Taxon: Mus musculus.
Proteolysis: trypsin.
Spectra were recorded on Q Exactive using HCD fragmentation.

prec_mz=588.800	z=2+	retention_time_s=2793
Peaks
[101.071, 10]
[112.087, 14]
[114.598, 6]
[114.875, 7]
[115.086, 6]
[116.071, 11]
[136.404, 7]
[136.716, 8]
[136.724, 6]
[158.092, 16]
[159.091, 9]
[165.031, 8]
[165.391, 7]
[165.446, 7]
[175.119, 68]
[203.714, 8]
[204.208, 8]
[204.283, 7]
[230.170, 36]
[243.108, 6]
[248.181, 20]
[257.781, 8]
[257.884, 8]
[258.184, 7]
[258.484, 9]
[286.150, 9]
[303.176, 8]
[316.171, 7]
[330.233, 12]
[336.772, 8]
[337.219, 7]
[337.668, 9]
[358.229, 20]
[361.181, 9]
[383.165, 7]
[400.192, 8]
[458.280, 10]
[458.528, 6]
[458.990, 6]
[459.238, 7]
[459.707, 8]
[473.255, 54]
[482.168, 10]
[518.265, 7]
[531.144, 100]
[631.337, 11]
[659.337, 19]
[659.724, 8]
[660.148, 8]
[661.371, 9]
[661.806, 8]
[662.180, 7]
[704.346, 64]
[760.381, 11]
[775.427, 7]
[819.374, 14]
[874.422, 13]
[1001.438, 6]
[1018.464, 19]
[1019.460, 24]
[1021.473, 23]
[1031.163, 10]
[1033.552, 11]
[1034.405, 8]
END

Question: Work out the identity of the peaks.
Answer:
immonium Q	101.071
immonium R-NH3	112.087
y1-NH3	158.092
immonium W	159.091
y1	175.119
tag ion	230.170
y2-NH3	286.150
y2	303.176
a1	330.233
b1	358.229
y3-NH3	400.192
b2	473.255
y4	518.265
a3	631.337
b3	659.337
y5	704.346
b4	760.381
y6	819.374
b5	874.422

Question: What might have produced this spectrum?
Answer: (tmt)-QDWTNQR, 99%

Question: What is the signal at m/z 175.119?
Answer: At m/z 175.119 the ion is y1, which denotes the last residue (R), charge 1+.

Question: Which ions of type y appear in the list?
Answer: y1, y2, y4, y5 and y6.

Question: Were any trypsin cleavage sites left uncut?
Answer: No.

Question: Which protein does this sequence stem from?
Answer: ER membrane protein complex subunit 9 (Emc9, Q9DB76), residues 184 to 190.